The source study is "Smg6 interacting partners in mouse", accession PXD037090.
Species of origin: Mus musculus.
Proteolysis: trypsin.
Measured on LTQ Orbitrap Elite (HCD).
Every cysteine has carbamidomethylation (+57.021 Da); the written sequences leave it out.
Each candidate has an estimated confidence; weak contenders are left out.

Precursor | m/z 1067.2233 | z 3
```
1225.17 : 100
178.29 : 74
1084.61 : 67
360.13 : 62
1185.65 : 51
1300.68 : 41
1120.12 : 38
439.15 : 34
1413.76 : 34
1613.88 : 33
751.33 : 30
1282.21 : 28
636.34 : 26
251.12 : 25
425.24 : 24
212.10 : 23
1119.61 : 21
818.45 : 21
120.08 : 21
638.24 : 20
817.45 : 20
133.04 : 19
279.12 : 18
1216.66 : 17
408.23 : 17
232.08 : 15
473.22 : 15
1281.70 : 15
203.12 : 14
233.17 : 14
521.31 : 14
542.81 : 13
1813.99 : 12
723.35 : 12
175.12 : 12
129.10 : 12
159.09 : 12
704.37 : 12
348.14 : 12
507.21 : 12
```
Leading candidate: FMCAQLPNPVLDSISIIDTPGILSGEKQR
Est. probability: 0.99
Mods: only the fixed ones
Molecular formula: C140H231N37O44S2
Calculated monoisotopic mass: 3198.6417 Da
Intensity explained: 83%
Backbone bonds with an ion: 14 of 28
Species: Mus musculus
Precursor neutral mass: 3198.648 Da
Identified fragments:
- 175.12: y1 +R
- 704.37: y6
- 817.45: y7 +L
- 1084.61: y10 +PGI
- 542.81: y10^2+
- 1185.65: y11 +T
- 1300.68: y12 +D
- 1413.76: y13 +I
- 1613.88: y15 +SI
- 1813.99: y17 +SI
- 1119.61: y21^2+
- 1225.17: y23^2+ +PN
- 1281.70: y24^2+ +L
- 279.12: b2 +FM
- 439.15: b3 +C
- 638.24: b5 +AQ
- 751.33: b6 +L
- 1216.66: y23-NH3^2+
- 251.12: a2
- 212.10: internal-PN
- 232.08: internal-CA
- 360.13: internal-CAQ
- 408.23: internal-PNPV
- 425.24: internal-PVLD
- 473.22: internal-CAQL
- 521.31: internal-PNPVL
- 636.34: internal-PNPVLD
- 120.08: Imm-F
- 133.04: Imm-C(cam)
- 1120.12: y21^2+ M+1
- 1282.21: y24^2+ M+1